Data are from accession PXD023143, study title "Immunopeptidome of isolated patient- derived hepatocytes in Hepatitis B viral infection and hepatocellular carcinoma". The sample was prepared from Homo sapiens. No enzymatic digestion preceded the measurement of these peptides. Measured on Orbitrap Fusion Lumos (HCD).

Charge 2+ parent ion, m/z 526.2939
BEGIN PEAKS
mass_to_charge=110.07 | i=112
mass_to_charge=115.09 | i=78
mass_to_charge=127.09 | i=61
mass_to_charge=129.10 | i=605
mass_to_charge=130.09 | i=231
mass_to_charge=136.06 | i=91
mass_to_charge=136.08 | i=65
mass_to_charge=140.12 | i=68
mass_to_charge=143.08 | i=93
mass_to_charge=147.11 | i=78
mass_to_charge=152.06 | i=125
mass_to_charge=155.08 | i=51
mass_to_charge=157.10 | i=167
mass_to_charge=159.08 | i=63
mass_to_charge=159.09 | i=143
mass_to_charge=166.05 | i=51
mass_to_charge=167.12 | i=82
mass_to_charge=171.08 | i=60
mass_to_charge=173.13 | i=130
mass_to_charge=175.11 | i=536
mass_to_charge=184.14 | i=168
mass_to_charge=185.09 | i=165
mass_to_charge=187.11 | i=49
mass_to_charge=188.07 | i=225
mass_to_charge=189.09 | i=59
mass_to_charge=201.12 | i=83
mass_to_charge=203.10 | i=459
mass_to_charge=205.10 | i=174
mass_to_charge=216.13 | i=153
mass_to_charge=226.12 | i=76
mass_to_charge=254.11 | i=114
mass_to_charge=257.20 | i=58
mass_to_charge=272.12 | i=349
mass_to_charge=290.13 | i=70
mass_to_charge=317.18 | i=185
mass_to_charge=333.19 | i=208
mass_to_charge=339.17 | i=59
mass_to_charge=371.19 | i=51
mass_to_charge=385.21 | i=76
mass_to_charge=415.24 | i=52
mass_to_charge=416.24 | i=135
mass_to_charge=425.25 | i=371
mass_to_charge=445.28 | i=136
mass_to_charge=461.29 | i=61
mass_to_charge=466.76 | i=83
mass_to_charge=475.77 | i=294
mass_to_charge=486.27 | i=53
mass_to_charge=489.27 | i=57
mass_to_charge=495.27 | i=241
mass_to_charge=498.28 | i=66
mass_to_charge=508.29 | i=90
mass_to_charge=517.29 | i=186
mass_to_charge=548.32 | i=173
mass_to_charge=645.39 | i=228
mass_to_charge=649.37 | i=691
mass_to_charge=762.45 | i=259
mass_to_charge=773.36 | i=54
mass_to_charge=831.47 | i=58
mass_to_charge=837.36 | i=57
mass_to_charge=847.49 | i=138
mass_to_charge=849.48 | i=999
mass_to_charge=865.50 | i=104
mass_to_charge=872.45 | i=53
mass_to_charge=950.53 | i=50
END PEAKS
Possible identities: {"TTSITSKKW": 0.99}
Modified residues: none
Calculated mass: 1050.5710 Da
Backbone bonds with an ion: 8 of 8
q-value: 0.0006
Protein: FYN-binding protein 1 (FYB1, O15117)
Location: 714-722
Neutral mass: 1050.573 Da
Stretches of unproven order: none
Identified fragments: y1 = 205.10; y2 = 333.19; y3 = 461.29; y4 = 548.32; y5 = 649.37; y6 = 762.45; y7 = 849.48; y7++ = 425.25; y8 = 950.53; y8++ = 475.77; b2 = 203.10; b3 = 290.13; b8 = 847.49; y7-H2O = 831.47; y7-H2O++ = 416.24; y8-H2O++ = 466.76; b2-H2O = 185.09; b3-H2O = 272.12; b4-H2O = 385.21; b8-H2O++ = 415.24; a2 = 175.11; parent-H2O++ = 517.29; internal-TS-H2O = 171.08; internal-SI-CO = 173.13; internal-TS = 189.09; internal-SI = 201.12; internal-SK = 216.13; internal-KK = 257.20; internal-TSK = 317.18; internal-TSKK = 445.28; imm W = 159.09